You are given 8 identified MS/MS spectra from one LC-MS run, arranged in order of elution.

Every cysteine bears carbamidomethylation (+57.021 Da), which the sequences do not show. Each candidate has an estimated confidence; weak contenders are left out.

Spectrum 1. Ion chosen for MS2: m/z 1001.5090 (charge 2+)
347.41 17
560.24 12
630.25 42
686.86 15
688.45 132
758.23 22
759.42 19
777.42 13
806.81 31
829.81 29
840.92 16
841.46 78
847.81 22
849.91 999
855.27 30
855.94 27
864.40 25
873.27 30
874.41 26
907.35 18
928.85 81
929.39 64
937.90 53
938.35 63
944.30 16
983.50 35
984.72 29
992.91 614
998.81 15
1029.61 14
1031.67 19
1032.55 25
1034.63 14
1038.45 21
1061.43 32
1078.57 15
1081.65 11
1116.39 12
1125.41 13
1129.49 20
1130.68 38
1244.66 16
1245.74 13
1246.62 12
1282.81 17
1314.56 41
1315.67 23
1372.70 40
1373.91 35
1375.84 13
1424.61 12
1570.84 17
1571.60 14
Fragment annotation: 688.45 = y7, 1372.70 = y14, 849.91 = y17^2+, 630.25 = b6, 758.23 = b7, 873.27 = b8, 1314.56 = b13, 864.40 = b18^2+, 928.85 = b19^2+, 855.27 = b8-H2O, 1315.67 = b13 isotope
Likeliest peptide: STDPNDKDASPADAAATVKK
Match confidence: 0.99

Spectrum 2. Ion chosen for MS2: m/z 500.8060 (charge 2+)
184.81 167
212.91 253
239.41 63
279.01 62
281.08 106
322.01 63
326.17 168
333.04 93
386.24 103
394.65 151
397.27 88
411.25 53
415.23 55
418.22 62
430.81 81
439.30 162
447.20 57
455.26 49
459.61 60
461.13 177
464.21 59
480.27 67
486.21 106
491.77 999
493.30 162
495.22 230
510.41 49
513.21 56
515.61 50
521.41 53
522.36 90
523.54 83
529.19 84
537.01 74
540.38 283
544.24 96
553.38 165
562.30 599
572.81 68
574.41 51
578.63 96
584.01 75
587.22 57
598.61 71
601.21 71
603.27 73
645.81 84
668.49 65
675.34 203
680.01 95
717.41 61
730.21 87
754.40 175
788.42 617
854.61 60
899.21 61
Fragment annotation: 333.04 = y3, 461.13 = y5, 562.30 = y6, 675.34 = y7, 788.42 = y8, 394.65 = y8^2+, 326.17 = b3, 439.30 = b4, 540.38 = b5, 668.49 = b7, 854.61 = b9, 544.24 = y6-H2O, 522.36 = b5-H2O, 411.25 = a4, 491.77 = p-H2O^2+
Likeliest peptide: VLILTGAGEK
Match confidence: 0.99

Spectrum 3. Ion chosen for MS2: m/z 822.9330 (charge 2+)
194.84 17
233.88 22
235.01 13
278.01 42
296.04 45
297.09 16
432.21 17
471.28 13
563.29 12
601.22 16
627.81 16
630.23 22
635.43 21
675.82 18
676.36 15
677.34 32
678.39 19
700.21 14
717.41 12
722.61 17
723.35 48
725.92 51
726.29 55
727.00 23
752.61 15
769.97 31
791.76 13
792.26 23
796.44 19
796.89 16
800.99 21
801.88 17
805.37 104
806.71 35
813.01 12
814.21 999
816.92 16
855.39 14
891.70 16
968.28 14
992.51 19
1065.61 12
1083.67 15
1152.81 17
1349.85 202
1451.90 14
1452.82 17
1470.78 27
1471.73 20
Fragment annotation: 677.34 = y6, 1349.85 = y12, 725.92 = y13^2+, 296.04 = b3, 1470.78 = b14, 278.01 = b3-H2O, 635.43 = b6-H2O, 814.21 = p-H2O^2+, 678.39 = y6 isotope, 1471.73 = b14 isotope
Likeliest peptide: GHTPFLTTLNMGTVR
Match confidence: 0.99

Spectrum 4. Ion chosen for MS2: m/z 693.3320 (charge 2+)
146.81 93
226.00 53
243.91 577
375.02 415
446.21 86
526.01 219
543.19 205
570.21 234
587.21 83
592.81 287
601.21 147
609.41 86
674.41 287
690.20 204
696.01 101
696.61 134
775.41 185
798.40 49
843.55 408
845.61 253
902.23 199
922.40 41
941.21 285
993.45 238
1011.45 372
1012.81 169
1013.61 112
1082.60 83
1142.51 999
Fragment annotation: 146.81 = y1, 243.91 = y2, 375.02 = y3, 446.21 = y4, 609.41 = y5, 696.61 = y6, 843.55 = y7, 543.19 = b6, 690.20 = b7, 1011.45 = b10, 1142.51 = b11, 226.00 = y2-H2O, 922.40 = b9-H2O, 993.45 = b10-H2O
Likeliest peptide: ADADGIFSYAMPK
Match confidence: 0.99

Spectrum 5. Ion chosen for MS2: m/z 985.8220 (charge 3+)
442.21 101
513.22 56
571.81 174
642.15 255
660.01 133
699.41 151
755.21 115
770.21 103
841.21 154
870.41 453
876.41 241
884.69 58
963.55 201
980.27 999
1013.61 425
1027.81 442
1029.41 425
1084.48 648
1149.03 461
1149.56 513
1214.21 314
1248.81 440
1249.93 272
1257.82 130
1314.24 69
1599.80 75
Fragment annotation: 699.41 = y6, 571.81 = y11^2+, 841.21 = y16^2+, 963.55 = y18^2+, 1027.81 = y19^2+, 1084.48 = y20^2+, 1149.56 = y21^2+, 442.21 = b4-NH3, 513.22 = b5-NH3, 642.15 = b6-NH3, 770.21 = b7-H2O
Likeliest peptide: QMAQAEEIEEDLPEVTVASADLKPGER
Match confidence: 0.90

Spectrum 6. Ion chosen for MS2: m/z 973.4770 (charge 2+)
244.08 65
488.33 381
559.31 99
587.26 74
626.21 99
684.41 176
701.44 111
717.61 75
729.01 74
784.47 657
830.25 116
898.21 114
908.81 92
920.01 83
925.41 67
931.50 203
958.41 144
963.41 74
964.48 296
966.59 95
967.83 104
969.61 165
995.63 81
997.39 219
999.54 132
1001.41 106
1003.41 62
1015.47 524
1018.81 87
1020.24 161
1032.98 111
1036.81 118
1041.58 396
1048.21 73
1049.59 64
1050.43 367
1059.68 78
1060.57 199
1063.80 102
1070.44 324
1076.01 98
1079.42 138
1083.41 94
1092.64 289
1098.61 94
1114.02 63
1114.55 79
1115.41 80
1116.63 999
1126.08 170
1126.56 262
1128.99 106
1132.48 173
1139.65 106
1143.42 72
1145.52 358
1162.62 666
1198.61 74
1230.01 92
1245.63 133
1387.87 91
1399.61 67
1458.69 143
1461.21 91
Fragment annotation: 244.08 = y2, 488.33 = y4, 559.31 = y5, 784.47 = y7, 931.50 = y8, 1059.68 = y9, 1116.63 = y10, 1245.63 = y11, 701.44 = b6, 1015.47 = b9, 1162.62 = b10, 1458.69 = b13, 1098.61 = y10-H2O, 684.41 = b6-NH3, 1145.52 = b10-NH3, 964.48 = p-H2O^2+
Likeliest peptide: MNITQIEGQFPQAPFPK
Match confidence: 0.99

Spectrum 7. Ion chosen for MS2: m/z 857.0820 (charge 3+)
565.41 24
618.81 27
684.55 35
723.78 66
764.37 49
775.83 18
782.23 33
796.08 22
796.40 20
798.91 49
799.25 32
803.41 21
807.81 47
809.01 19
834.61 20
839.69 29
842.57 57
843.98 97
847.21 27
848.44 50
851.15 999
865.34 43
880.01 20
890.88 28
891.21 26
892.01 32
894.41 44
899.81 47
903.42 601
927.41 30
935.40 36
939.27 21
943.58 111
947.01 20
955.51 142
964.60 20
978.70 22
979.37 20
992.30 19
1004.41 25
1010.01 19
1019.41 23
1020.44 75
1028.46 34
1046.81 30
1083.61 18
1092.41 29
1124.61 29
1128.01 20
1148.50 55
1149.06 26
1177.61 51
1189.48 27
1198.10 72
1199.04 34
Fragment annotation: 764.37 = y6, 865.34 = y7, 979.37 = y8, 943.58 = y17^2+, 1177.61 = y22^2+, 842.57 = b10, 955.51 = b11, 903.42 = b19^2+, 843.98 = b18-H2O^2+, 851.15 = p-H2O^3+
Likeliest peptide: SGAVAQGLSAINTYIGSNTPDDYVR
Match confidence: 0.99

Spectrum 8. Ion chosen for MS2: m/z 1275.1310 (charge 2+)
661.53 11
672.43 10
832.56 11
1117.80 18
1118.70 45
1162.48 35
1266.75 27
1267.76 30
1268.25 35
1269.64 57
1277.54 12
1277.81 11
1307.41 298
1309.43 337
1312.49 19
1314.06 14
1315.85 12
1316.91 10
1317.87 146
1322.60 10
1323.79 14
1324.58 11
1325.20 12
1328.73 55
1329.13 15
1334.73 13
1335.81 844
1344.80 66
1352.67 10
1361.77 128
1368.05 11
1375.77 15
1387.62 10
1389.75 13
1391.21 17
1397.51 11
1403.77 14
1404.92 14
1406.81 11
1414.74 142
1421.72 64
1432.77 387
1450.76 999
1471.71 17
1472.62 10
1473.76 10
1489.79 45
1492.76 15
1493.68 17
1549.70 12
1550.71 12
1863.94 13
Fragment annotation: 832.56 = y8, 1335.81 = y13, 1450.76 = y14, 1361.77 = b12, 1432.77 = b13, 1489.79 = b14, 1317.87 = y13-H2O, 1344.80 = b12-NH3, 1414.74 = b13-H2O
Likeliest peptide: LDSPYLPDVVDFAGLDGDTLTAVR
Match confidence: 0.90

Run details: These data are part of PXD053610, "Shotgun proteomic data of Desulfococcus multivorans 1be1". The sample was sourced from Desulfococcus multivorans DSM 2059. Sample details: strain: 1be1 (DSM 2059); material: cells; extract: whole-cell lysate, tryptic digest (soluble proteins, shotgun). Proteins were subjected to digestion with trypsin. The instrument in this experiment was Bruker Daltonics amaZon series. Low-resolution MS/MS; allow 0.5 m/z on fragment masses.